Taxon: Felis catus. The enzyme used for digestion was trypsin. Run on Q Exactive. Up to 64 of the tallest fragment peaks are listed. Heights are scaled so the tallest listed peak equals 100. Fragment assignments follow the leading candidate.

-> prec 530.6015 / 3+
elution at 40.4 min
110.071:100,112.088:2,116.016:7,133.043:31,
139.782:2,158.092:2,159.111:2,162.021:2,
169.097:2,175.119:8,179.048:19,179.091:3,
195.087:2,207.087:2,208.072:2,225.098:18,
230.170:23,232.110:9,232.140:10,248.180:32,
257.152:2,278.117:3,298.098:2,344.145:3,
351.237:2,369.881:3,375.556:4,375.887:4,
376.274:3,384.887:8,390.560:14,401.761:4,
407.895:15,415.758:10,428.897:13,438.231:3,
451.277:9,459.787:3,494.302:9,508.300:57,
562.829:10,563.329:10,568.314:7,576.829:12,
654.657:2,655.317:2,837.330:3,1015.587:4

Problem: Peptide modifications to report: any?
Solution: Yes, the peptide carries a TMT 6/10/11-plex tag on the N-terminus, a TMT 6/10/11-plex tag on K1, carbamidomethylation on C7 and carbamidomethylation on C9.

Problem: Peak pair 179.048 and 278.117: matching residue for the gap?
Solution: Taking the difference yields 99.069, in agreement with valine (V), residue mass 99.068.

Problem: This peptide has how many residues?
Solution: Length: 9 residues.

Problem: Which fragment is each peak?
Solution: 179.048: y1 | 278.117: y2 | 351.237: b2 2+ | 415.758: b3 2+ | 451.277: b4 2+ | 1015.587: b5 | 508.300: b5 2+ | 576.829: b6 2+ | 568.314: b6-NH3 2+ | 298.098: HC(+57.02) internal | 110.071: imm. H | 133.043: imm. C(cam) | 230.170: intact tag

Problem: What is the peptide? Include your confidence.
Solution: (+229.16)-K(+229.16)NEANHC(+57.02)VC(+57.02)
Match confidence: very strong, 99%
Alternative assignments: none close

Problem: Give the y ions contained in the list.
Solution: y1 and y2.

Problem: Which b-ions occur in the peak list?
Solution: b2, b3, b4, b5 and b6.